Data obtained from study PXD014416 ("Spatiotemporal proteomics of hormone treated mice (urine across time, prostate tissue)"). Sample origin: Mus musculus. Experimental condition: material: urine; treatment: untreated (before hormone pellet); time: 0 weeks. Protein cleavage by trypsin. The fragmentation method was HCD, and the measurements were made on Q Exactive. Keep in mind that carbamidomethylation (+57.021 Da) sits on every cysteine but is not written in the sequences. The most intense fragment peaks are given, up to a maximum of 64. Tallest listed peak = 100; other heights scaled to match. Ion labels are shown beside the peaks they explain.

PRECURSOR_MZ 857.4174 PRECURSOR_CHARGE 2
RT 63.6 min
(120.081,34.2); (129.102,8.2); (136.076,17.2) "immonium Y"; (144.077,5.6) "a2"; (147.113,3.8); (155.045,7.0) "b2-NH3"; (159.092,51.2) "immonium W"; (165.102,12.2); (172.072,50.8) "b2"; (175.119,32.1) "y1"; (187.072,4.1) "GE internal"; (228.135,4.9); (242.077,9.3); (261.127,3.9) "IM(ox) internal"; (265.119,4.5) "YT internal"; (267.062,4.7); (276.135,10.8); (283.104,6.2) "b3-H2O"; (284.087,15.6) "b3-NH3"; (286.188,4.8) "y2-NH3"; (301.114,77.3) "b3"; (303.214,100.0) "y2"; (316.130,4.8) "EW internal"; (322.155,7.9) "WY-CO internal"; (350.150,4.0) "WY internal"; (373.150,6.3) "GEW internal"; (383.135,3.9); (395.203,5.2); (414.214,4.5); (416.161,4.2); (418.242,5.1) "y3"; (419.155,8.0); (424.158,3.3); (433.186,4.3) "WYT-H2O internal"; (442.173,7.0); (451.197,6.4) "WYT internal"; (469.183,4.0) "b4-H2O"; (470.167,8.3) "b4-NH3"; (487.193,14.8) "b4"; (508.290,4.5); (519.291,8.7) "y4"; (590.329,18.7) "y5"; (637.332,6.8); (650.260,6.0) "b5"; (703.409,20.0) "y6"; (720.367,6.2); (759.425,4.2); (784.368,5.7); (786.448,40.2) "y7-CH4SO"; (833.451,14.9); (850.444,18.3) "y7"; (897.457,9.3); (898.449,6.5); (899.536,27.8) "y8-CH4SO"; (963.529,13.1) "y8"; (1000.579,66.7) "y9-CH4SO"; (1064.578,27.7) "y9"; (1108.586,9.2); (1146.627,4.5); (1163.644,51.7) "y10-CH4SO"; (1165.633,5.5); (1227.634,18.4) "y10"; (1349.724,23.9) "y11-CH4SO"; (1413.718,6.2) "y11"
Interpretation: NGEWYTIM(ox)LATDKR (firm)
PTMs: oxidation on M8
Elemental formula: C75H116N20O24S
Monoisotopic mass: 1712.8192 Da
Error: +0.6 ppm
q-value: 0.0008
Organism: Mus musculus
Termini: one end was not made by the enzyme
Residues the ladder does not order: N1-G2